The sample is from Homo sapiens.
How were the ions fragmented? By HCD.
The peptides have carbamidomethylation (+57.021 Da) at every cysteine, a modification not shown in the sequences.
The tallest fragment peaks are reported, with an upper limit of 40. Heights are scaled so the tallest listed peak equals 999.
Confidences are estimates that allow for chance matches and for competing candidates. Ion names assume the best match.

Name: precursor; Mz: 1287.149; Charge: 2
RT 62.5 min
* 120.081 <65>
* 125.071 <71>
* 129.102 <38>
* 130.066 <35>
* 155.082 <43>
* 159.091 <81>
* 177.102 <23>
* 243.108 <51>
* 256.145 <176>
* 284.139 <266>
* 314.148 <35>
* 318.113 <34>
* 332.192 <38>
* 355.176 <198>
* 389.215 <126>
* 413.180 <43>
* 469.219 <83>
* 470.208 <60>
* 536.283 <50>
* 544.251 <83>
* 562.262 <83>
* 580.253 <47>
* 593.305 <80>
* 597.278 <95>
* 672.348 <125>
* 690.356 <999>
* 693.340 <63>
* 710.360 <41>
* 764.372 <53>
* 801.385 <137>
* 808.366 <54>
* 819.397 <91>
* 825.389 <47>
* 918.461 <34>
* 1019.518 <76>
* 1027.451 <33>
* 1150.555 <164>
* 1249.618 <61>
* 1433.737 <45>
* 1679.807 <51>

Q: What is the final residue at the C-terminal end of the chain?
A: Lysine [K].

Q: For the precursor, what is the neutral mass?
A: 2572.283 Da, which is the difference m/z − 1.00728 multiplied by 2.

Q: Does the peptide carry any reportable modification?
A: None.

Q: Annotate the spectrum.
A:
120.081: Imm-F
129.102: y1-H2O
155.082: int(PG)
159.091: Imm-W
243.108: int(NQ)
256.145: int(PW-CO)
284.139: int(PW)
314.148: int(ANQ)
318.113: int(DMA)
332.192: y3
355.176: int(APW)
389.215: y4
469.219: int(PWAN)
536.283: y5
544.251: int(PGFGGQ)
593.305: y6
597.278: int(PWANQ)
690.356: y7
710.360: int(PWANQI)
764.372: b7-NH3
801.385: y8-H2O
819.397: y8
918.461: y9
1019.518: y10
1150.555: y11
1249.618: y12
1433.737: y14
1679.807: y16

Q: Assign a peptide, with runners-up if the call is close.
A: LAPWANQIDMALVMTVEPGFGGQK
Confidence: near certain, 99%
Alternative assignments: nothing close